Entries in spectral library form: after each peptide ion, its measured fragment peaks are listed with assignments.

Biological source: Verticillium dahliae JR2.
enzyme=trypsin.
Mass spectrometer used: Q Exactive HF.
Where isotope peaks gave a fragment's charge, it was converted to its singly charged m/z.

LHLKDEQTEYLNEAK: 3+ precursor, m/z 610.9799
129.10 42.2 <y1-H2O>
130.09 15.4 <y1-NH3>
136.08 18.6 <immonium Y>
147.11 16.9 <y1>
166.06 23.5
178.13 10.4
215.14 4.2
218.15 38.5 <y2>
223.16 25.5 <a2>
231.10 4.5 <internal-TE>
234.12 27.5
243.13 14.1
244.09 13.1 <internal-NE>
249.16 4.6
251.15 100.0 <b2>
329.18 10.5 <y3-H2O>
347.19 8.9 <y3>
356.07 4.2
357.17 6.3
364.23 20.2 <b3>
377.22 4.3
444.21 4.5 <y4-NH3>
461.24 41.0 <y4>
574.32 28.9 <y5>
605.30 9.0 <precursor-NH3^3>
629.31 4.7 <b10^2>
718.38 4.4 <b6-H2O>
734.34 9.4 <y12^2>
736.40 4.5 <b6>
737.38 65.1 <y6>
751.36 12.0
790.89 9.5 <y13^2>
848.41 4.4 <y7-H2O>
864.46 7.1 <b7>
866.43 23.8 <y7>
867.42 5.0
967.48 22.8 <y8>
968.47 8.2
1699.81 17.9 <y14-H2O>
1717.84 11.5 <y14>
Confidence: 99%